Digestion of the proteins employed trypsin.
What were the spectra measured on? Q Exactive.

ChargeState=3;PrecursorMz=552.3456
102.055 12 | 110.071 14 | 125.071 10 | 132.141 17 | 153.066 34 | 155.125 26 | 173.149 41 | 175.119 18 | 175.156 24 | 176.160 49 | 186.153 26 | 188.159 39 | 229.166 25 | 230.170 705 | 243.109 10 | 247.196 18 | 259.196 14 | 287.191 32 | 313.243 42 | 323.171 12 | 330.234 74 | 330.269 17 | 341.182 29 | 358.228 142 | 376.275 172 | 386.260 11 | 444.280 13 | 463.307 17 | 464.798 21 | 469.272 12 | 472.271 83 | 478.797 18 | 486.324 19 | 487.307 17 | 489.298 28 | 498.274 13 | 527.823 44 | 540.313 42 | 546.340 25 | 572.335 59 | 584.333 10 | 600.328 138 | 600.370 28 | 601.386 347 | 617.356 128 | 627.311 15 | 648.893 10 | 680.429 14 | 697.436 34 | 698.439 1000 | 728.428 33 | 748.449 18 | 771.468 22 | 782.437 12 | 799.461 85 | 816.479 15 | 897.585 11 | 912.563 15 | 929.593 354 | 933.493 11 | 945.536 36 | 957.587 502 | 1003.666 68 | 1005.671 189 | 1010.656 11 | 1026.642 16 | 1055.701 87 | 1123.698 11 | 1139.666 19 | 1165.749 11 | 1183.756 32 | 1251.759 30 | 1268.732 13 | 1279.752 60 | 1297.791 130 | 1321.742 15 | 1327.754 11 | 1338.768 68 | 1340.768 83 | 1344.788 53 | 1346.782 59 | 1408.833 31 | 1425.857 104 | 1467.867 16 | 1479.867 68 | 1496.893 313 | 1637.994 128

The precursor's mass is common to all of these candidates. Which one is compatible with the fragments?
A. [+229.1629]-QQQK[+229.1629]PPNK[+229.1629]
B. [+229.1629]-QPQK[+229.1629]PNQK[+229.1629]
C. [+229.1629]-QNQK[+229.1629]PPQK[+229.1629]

[+229.1629]-QNQK[+229.1629]PPQK[+229.1629], listed as C.

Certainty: 0.99
Explained peaks:
mz,ion
698.439,y4
230.170,tag ion
957.587,b4
929.593,a4
601.386,y3
376.275,y1
358.228,b1
600.328,b3
1297.791,y7
1055.701,y5
472.271,b2
330.234,a1
1279.752,b7
572.335,a3
527.823,b5++
1183.756,y6
1251.759,a7
600.370,internal NQK[+229.1629]
546.340,precursor-H2O+++
486.324,y2-H2O
487.307,y2-NH3
680.429,y4-H2O
444.280,a2
323.171,internal PPQ
243.109,internal NQ